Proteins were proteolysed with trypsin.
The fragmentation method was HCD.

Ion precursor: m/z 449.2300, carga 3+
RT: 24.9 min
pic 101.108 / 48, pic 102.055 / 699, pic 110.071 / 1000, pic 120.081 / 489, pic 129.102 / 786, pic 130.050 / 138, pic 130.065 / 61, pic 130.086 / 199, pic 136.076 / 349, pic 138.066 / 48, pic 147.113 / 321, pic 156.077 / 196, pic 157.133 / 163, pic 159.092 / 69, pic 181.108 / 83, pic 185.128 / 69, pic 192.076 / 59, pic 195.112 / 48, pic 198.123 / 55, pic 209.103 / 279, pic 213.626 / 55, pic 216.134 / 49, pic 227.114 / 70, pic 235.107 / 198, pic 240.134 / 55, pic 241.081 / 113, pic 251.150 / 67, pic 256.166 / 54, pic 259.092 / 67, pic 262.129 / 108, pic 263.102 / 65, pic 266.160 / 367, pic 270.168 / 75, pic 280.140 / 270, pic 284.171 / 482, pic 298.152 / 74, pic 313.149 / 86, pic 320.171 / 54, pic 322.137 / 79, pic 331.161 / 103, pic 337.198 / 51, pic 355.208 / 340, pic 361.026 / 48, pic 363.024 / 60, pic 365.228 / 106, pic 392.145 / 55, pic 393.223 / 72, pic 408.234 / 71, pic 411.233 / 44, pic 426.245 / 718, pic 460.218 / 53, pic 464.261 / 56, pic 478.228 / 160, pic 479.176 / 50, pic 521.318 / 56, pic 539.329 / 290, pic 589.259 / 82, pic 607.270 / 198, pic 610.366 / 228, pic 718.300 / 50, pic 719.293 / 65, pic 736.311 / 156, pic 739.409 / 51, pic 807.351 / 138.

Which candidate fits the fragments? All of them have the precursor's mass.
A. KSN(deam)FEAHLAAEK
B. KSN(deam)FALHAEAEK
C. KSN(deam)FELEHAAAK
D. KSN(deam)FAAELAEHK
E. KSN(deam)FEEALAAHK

E

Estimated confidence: 99%
Fragment ions:
- 101.108: a1
- 102.055: imm. E
- 110.071: imm. H
- 120.081: imm. F
- 129.102: y1-H2O
- 130.086: y1-NH3
- 147.113: y1
- 157.133: AL-CO internal
- 181.108: AH-CO internal
- 185.128: AL internal
- 198.123: b2-H2O
- 209.103: AH internal
- 213.626: y4++
- 216.134: b2
- 235.107: N(deam)F-CO internal
- 241.081: EE-H2O internal
- 256.166: ALA internal
- 259.092: EE internal
- 263.102: N(deam)F internal
- 266.160: y2-H2O
- 270.168: y5++
- 280.140: AAH internal
- 284.171: y2
- 313.149: b3-H2O
- 331.161: b3
- 337.198: y3-H2O
- 355.208: y3
- 392.145: N(deam)FE internal
- 393.223: LAAH internal
- 408.234: y4-H2O
- 426.245: y4
- 460.218: b4-H2O
- 478.228: b4
- 479.176: SN(deam)FE internal
- 539.329: y5
- 589.259: b5-H2O
- 607.270: b5
- 610.366: y6
- 718.300: b6-H2O
- 719.293: b6-NH3
- 736.311: b6
- 739.409: y7
- 807.351: b7